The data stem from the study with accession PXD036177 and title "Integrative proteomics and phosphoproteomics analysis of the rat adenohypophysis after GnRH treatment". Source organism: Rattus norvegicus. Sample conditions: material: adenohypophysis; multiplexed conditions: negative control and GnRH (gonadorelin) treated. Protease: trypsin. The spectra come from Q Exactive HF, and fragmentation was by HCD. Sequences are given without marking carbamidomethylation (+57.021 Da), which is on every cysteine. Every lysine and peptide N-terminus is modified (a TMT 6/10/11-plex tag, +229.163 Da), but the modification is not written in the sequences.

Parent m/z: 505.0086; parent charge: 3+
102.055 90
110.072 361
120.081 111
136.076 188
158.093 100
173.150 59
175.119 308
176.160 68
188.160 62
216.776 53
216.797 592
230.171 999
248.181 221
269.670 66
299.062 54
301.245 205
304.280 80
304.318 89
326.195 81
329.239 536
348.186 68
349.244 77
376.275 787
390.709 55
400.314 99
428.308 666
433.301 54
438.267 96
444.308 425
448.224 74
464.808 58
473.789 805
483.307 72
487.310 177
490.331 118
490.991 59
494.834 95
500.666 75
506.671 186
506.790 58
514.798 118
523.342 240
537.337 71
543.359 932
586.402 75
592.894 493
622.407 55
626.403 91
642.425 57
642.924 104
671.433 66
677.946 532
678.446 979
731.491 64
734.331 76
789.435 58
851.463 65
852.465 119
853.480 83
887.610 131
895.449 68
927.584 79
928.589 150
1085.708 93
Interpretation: VVPTPGKK (99%)
Modified residues: only the fixed ones
Formula: C62[13C]12H128N13[15N]3O16
Cleavages seen: 5 of 7
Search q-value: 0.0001
Species: Rattus norvegicus
Observed mass: 1512.004 Da
Identified fragments:
102.055 90 ?
110.072 361 ?
120.081 111 ?
136.076 188 ?
158.093 100 ?
173.150 59 ?
175.119 308 ?
176.160 68 ?
188.160 62 ?
216.776 53 ?
216.797 592 ?
230.171 999 tag ion
248.181 221 ?
269.670 66 ?
299.062 54 ?
301.245 205 a1
304.280 80 ?
304.318 89 ?
326.195 81 ?
329.239 536 b1
348.186 68 ?
349.244 77 ?
376.275 787 y1
390.709 55 ?
400.314 99 a2
428.308 666 b2
433.301 54 ?
438.267 96 ?
444.308 425 y4++
448.224 74 ?
464.808 58 ?
473.789 805 ?
483.307 72 ?
487.310 177 ?
490.331 118 ?
490.991 59 ?
494.834 95 y5++
500.666 75 ?
506.671 186 ?
506.790 58 ?
514.798 118 ?
523.342 240 ?
537.337 71 ?
543.359 932 y6++
586.402 75 ?
592.894 493 y7++
622.407 55 ?
626.403 91 b4
642.425 57 ?
642.924 104 ?
671.433 66 ?
677.946 532 ?
678.446 979 ?
731.491 64 ?
734.331 76 ?
789.435 58 ?
851.463 65 ?
852.465 119 ?
853.480 83 ?
887.610 131 y4
895.449 68 ?
927.584 79 ?
928.589 150 ?
1085.708 93 y6